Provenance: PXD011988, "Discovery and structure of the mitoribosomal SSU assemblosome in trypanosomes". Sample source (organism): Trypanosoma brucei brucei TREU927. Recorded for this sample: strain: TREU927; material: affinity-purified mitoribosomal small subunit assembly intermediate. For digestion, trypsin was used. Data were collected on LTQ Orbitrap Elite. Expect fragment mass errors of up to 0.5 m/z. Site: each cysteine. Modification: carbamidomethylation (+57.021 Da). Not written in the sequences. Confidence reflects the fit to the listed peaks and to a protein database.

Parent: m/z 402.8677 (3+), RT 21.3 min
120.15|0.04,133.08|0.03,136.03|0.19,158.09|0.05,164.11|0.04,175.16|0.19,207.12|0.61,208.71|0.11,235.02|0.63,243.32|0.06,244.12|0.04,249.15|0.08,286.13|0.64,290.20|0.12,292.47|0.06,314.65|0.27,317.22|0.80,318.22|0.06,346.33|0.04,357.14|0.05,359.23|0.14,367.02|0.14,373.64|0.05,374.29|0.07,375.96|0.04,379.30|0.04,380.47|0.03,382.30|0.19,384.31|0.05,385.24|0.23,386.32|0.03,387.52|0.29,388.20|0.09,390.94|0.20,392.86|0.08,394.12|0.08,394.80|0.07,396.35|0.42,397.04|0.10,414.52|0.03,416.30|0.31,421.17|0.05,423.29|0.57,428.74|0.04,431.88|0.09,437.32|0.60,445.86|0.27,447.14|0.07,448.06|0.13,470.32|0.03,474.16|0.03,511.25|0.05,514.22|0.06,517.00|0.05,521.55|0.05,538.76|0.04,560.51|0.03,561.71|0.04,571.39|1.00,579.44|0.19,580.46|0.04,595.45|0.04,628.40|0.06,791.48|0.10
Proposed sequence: DHNFNYVGIK
Assignment confidence: secure
Elemental formula: C55H79N15O16 | Cleavages seen: 5 of 9 | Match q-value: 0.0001
Interpreted peaks:
120.15: imm F
136.03: imm Y
208.71: y4^2
235.02: b2-H2O
290.20: y5^2
314.65: b5^2
317.22: y3
367.02: b3
396.35: b6^2
397.04: parent-H2O^3
416.30: y4
445.86: b7^2
514.22: b4
579.44: y5
580.46: y5+i
628.40: b5
791.48: b6